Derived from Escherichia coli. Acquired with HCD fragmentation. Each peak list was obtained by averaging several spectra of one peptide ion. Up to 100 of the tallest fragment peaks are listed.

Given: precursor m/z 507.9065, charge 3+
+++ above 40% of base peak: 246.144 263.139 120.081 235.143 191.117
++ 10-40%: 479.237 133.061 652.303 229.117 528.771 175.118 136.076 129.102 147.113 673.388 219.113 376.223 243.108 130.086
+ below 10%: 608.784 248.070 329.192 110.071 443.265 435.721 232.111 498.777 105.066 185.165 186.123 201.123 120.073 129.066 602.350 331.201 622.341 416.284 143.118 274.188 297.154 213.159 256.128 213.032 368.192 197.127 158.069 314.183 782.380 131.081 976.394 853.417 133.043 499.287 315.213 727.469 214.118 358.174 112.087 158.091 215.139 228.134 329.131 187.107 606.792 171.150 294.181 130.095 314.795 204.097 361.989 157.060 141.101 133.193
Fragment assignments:
120.081  F immonium
191.117  a2
479.237  y9++
652.303  y12++
528.771  y10++
175.118  y1
219.113  b2
608.784  y11++
329.192  y3
435.721  y8++
622.341  y6-NH3
133.043  C(cam) immonium
112.087  R-NH3 immonium
158.091  y1-NH3
Best match: AFSC(+57.02)VSAC(+57.02)GPRPGR
Confidence: very high, 99%
Calculated mass: 1520.6977 Da
Backbone bonds with an ion: 7 of 13
Order not fixed by the main ion series: A1-F2, A7-R11, P12-G13